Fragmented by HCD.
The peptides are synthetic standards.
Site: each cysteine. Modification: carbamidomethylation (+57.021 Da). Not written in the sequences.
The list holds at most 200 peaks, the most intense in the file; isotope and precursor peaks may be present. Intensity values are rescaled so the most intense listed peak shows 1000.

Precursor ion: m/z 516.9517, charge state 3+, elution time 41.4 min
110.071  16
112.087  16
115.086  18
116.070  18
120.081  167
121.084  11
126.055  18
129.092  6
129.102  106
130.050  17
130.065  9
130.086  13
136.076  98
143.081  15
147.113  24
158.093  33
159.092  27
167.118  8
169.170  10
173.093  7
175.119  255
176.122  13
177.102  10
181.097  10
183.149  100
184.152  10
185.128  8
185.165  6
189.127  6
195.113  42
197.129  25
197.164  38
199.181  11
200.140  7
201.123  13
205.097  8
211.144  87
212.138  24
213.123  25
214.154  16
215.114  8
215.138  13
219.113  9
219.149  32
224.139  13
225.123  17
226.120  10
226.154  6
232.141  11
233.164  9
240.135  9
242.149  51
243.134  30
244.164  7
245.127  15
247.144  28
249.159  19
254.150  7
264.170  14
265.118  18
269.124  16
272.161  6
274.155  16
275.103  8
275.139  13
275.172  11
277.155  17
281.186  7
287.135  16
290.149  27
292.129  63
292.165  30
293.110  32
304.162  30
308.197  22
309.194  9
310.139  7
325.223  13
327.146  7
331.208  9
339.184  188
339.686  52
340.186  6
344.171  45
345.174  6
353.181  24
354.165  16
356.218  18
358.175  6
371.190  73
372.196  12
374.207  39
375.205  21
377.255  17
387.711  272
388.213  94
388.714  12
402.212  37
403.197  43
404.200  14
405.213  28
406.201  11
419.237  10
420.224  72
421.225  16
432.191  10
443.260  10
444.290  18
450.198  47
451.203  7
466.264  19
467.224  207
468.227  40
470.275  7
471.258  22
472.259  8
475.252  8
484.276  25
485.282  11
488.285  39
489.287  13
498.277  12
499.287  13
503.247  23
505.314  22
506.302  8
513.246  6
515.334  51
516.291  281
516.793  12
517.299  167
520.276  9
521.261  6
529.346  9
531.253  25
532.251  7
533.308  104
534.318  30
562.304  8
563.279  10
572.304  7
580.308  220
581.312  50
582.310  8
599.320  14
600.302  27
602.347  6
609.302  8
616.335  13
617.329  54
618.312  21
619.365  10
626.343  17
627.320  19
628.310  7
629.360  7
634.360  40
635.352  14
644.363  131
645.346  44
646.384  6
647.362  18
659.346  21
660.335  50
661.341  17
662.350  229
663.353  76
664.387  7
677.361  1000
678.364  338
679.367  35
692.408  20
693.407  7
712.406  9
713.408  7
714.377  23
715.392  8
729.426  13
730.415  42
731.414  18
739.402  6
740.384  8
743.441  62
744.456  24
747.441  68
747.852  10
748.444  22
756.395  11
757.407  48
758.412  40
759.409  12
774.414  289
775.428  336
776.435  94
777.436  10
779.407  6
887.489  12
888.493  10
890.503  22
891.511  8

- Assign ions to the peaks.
  175.119 y1 +R; 304.162 y2 +E; 467.224 y3 +Y; 580.308 y4 +L; 677.361 y5 +P; 339.184 y5 2+; 774.414 y6 +P; 387.711 y6 2+; 292.165 b2 +KY; 420.224 b3 +Q; 533.308 b4 +L; 662.350 b5 +E; 775.428 b6 +L; 158.093 y1-NH3; 287.135 y2-NH3; 450.198 y3-NH3; 562.304 y4-H2O; 563.279 y4-NH3; 659.346 y5-H2O; 660.335 y5-NH3; 274.155 b2-H2O; 275.139 b2-NH3; 402.212 b3-H2O; 403.197 b3-NH3; 264.170 a2; 505.314 a4; 634.360 a5; 747.441 a6; 167.118 internal PP-CO; 183.149 internal LP-CO; 195.113 internal PP; 211.144 internal LP; 214.154 internal QL-CO; 215.138 internal LE-CO; 225.123 internal LE-H2O; 242.149 internal QL; 243.134 internal LE; 249.159 internal LY-CO; 277.155 internal LY; 292.129 internal YQ; 308.197 internal LPP; 340.186 internal ELP; 353.181 internal QLE-H2O; 356.218 internal LEL; 371.190 internal QLE; 374.207 internal PLY; 405.213 internal YQL; 471.258 internal PPLY; 484.276 internal QLEL; 503.247 internal PLYE; 600.302 internal PPLYE; 112.087 R-NH3 immonium; 136.076 Y immonium; 176.122 y1 M+1; 184.152 internal LP-CO M+1; 339.686 y5 2+ M+1; 372.196 internal QLE M+1; 388.213 y6 2+ M+1; 388.714 y6 2+ M+2; 404.200 b3-NH3 M+1; 421.225 b3 M+1; 451.203 y3-NH3 M+1; 468.227 y3 M+1; 472.259 internal PPLY M+1; 485.282 internal QLEL M+1; 581.312 y4 M+1; 582.310 y4 M+2; 661.341 y5-NH3 M+1; 663.353 b5 M+1; 678.364 y5 M+1; 679.367 y5 M+2; 748.444 a6 M+1; 776.435 b6 M+1; 777.436 b6 M+2

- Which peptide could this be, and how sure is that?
  #1 KYQLELPPLYER (99%)

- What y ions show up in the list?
  y1, y2, y3, y4, y5 and y6.